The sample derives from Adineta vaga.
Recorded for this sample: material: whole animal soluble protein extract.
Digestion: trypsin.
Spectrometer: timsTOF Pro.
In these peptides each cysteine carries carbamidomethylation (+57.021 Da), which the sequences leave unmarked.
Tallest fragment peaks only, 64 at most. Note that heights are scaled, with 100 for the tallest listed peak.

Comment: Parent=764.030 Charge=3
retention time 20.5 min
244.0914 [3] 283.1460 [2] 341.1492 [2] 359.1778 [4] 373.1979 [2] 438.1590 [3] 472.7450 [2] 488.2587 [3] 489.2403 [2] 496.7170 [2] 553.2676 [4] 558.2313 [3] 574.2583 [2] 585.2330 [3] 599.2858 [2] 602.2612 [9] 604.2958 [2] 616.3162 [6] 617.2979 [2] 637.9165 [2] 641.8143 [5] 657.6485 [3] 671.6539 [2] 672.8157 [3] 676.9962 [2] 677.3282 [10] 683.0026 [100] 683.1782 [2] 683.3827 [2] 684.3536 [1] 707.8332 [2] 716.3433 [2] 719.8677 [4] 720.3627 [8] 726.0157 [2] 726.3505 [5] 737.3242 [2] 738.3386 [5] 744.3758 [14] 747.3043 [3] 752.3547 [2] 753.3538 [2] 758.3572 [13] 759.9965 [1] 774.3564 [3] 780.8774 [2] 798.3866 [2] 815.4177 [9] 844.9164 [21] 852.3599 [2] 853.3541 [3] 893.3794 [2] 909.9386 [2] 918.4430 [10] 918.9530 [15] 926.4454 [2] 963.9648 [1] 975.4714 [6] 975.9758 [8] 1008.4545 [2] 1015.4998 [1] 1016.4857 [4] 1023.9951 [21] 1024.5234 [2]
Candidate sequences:
- GGEPNFYSRPNQQAQQGQQR: very strong, 99%
Chemical formula: C95H144N34O33
Calculated mass: 2289.0635 Da
Share of listed intensity explained: 76%
Residues the ladder does not order: Y7-S8, N11-Q13, G17-R20
Explained peaks: 244.0914 = b3; 341.1492 = b4; 438.1590 = b5-NH3; 488.2587 = y4; 553.2676 = b10^2; 585.2330 = b6-NH3; 599.2858 = y5-NH3; 602.2612 = b6; 616.3162 = y5; 641.8143 = y11^2; 683.0026 = y17^3; 719.8677 = y12^2; 726.0157 = y18^3; 738.3386 = b13^2; 744.3758 = y6; 747.3043 = b7-H2O; 758.3572 = prec-NH3^3; 798.3866 = y7-NH3; 815.4177 = y7; 844.9164 = y14^2; 852.3599 = b8; 909.9386 = y15-NH3^2; 918.4430 = y15^2; 918.9530 = y15^2 M+1; 926.4454 = y8-NH3; 975.4714 = y16^2; 975.9758 = y16^2 M+1; 1008.4545 = b9; 1015.4998 = y17-NH3^2; 1023.9951 = y17^2